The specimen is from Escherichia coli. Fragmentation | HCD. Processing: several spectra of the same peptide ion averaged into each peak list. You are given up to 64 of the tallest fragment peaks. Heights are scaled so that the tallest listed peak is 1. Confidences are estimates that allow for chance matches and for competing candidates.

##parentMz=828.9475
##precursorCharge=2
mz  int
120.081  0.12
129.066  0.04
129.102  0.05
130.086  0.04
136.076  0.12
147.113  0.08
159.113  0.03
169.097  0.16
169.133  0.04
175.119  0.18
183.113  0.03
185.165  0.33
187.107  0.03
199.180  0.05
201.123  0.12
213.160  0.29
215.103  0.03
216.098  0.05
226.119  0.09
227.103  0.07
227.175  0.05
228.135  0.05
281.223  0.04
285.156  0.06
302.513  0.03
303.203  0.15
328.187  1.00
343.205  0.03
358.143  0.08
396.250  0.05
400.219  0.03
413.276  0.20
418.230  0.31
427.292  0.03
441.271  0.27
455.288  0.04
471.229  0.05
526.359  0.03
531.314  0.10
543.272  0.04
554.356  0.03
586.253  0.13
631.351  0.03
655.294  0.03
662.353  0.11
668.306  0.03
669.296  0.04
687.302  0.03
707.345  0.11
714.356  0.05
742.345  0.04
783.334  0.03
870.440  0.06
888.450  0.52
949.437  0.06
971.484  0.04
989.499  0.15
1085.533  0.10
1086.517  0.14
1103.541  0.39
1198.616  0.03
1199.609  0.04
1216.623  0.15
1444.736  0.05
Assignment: VLDLINTPEMLN[+0.9840]GVK (99%)
Molecular formula: C73H125N17O24S
Intensity explained: 77%
Explained peaks: 147.113 y1, 303.203 y3, 418.230 y4, 531.314 y5, 662.353 y6, 888.450 y8, 989.499 y9, 1103.541 y10, 1216.623 y11, 1444.736 y13, 213.160 b2, 328.187 b3, 441.271 b4, 554.356 b5, 129.102 y1-H2O, 130.086 y1-NH3, 400.219 y4-H2O, 870.440 y8-H2O, 971.484 y9-H2O, 1085.533 y10-H2O, 1086.517 y10-NH3, 543.272 y10-H2O²⁺, 1198.616 y11-H2O, 1199.609 y11-NH3, 714.356 y13-NH3²⁺, 185.165 a2, 413.276 a4, 526.359 a5, 199.180 int LI-CO, 216.098 int NT, 227.103 int PE, 227.175 int LI, 228.135 int IN, 358.143 int PEM, 455.288 int LDLI, 471.229 int PEML, 586.253 int PEMLN[+0.9840]